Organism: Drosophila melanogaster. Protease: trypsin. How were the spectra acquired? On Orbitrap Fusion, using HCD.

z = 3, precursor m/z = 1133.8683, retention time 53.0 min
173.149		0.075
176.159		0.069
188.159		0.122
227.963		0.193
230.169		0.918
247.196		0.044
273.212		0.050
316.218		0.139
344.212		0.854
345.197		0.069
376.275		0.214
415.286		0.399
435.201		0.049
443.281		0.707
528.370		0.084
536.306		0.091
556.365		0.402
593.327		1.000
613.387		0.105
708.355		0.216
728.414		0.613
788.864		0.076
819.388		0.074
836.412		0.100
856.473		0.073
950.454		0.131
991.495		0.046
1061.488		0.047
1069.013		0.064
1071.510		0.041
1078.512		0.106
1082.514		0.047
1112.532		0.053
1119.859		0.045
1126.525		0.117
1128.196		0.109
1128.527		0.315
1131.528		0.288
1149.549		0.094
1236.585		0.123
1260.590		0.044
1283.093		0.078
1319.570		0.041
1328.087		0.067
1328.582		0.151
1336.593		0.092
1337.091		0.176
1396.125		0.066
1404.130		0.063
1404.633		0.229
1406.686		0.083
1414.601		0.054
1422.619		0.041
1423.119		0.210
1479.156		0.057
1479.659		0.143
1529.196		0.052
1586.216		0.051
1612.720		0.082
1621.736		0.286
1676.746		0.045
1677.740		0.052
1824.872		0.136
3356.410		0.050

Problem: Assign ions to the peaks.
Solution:
* 230.17 = cleaved tag
* 316.22 = a1
* 344.21 = b1
* 376.28 = y1
* 415.29 = a2
* 443.28 = b2
* 528.37 = a3
* 536.31 = y2
* 556.37 = b3
* 593.33 = y3
* 613.39 = b4
* 708.36 = y4
* 728.41 = b5
* 819.39 = y5-17
* 836.41 = y5
* 856.47 = b6
* 950.45 = y6
* 1061.49 = y7-17
* 1078.51 = y7
* 1082.51 = b17(2+)
* 1126.53 = y18-17(2+)
* 1128.20 = precursor-17(3+)
* 1128.53 = precursor-17(3+) iso1
* 1131.53 = b8
* 1149.55 = y8
* 1236.59 = y9
* 1328.09 = y21-17(2+)
* 1328.58 = y21-17(2+) iso1
* 1336.59 = y21(2+)
* 1337.09 = y21(2+) iso1
* 1404.13 = b23(2+)
* 1406.69 = y11
* 1422.62 = y23(2+)
* 1479.16 = y24(2+)
* 1479.66 = y24(2+) iso1
* 1824.87 = y15

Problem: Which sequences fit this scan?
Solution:
1. [TMT6plex]-NVIGDQC[Carbamidomethyl]DQC[Carbamidomethyl]RPGTYGLSAQNQDGC[Carbamidomethyl]K[TMT6plex] (confidence 0.99)

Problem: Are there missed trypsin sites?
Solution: The peptide contains none.

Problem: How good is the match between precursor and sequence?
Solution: The calculated m/z equals 1133.8675; accordingly, the error equals +0.7 ppm.

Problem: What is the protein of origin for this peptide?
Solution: Terribly reduced optic lobes, isoform BD (trol, A0ACD4DAU3), residues 2375 to 2400.

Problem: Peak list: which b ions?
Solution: b1, b2, b3, b4, b5, b6, b8, b17 and b23.